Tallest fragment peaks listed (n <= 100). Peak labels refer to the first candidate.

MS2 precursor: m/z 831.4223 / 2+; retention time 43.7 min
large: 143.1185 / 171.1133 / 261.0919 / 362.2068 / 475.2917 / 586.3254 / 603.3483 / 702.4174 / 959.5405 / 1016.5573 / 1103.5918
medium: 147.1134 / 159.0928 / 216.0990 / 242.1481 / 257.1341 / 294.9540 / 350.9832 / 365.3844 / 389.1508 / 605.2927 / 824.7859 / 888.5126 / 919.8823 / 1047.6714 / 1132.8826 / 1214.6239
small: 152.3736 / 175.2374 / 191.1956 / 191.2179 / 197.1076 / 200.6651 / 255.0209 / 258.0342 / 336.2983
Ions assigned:
y1 147.1134
y3 362.2068
y4 475.2917
y5 603.3483
y6 702.4174
y8 959.5405
y9 1016.5573
y10 1103.5918
b2 171.1133
y5-NH3 586.3254
y11-NH3 1214.6239
a2 143.1185
internal QS 216.0990
internal ME 261.0919
internal MEQ 389.1508
imm(W) 159.0928
First choice: AVMEQSGAWVQLSQK (0.99)
Modified residues: none
Formula: C72H116N20O23S
Error: +3.5 ppm
Neutral mass: 1660.830 Da
Order taken from the database: A1-V2, M3-Q5, A8-W9, S13-Q14

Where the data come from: The sample was prepared from Homo sapiens. Enzymatic digestion was performed using trypsin. Fragmentation by HCD.